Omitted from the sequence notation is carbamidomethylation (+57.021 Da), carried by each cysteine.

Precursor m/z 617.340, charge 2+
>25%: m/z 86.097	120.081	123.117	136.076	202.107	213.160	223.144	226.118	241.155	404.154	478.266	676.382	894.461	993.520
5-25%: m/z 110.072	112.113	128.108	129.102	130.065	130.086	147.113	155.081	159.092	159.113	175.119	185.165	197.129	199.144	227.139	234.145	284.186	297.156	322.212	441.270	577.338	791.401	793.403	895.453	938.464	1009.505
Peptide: [Delta:H(2)C(2)]-ITVTSEVPFSK
Match probability: 85%
PTMs: an acetaldehyde adduct on the N-terminus; Bonds covered: 7 of 10; From protein: Large ribosomal subunit protein eL22 (Rpl22, P67984); Position in protein: 70-80; Observed mass: 1232.665 Da; Stretches of unproven order: I1-T2, S5-E6, P8-F9
Labelled peaks: 147.113 -> y1+; 234.145 -> y2+; 478.266 -> y4+; 577.338 -> y5+; 793.403 -> y7+; 894.461 -> y8+; 993.520 -> y9+; 241.155 -> b2+; 441.270 -> b4+; 129.102 -> y1-H2O+; 130.086 -> y1-NH3+; 223.144 -> b2-H2O+; 322.212 -> b3-H2O+; 112.113 -> a1+; 213.160 -> a2+; 197.129 -> VP internal; 86.097 -> immonium L/I; 120.081 -> immonium F

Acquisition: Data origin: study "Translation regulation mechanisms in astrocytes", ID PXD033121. The sample was taken from Mus musculus. For digestion, trypsin was used. Instrument and fragmentation method: Q Exactive HF, HCD.